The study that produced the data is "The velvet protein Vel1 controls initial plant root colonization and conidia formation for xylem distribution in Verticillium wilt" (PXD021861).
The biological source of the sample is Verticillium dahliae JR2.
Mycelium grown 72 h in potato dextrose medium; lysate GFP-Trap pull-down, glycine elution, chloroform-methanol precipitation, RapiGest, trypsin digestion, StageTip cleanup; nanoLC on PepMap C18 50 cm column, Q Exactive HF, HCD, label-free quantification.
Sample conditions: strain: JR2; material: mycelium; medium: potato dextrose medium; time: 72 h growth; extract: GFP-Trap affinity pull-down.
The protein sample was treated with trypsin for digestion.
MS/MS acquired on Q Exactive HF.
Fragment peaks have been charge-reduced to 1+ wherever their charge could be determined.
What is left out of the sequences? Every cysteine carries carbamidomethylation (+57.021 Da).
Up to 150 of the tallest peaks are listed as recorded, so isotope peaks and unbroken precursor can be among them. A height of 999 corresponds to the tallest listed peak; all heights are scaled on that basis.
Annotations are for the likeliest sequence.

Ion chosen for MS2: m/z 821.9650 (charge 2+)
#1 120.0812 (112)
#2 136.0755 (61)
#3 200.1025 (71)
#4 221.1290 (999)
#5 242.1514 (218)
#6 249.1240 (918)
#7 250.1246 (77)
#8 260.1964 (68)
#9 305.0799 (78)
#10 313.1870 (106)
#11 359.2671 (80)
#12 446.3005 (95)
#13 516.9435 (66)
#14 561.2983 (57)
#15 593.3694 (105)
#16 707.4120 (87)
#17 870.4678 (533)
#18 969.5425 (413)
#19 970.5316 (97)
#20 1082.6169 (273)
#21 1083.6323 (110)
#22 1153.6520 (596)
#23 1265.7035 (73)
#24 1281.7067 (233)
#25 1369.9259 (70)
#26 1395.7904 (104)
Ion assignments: 260.1964 -> y2, 359.2671 -> y3, 446.3005 -> y4, 593.3694 -> y5, 707.4120 -> y6, 870.4678 -> y7, 969.5425 -> y8, 1082.6169 -> y9, 1153.6520 -> y10, 1281.7067 -> y11, 249.1240 -> b2, 561.2983 -> b5, 221.1290 -> a2, 200.1025 -> int(QA), 242.1514 -> int(IQ), 313.1870 -> int(IQA), 120.0812 -> immonium F, 136.0755 -> immonium Y, 250.1246 -> b2 isotope
Putative peptide: TFIQALVYNFSVLK
ID confidence: 99%
Modifications: none | Chemical formula: C80H123N17O20 | Bond coverage: 11 of 13 | Species: Verticillium dahliae | Neutral mass: 1641.915 Da | Stretches of unproven order: T1-F2, L13-K14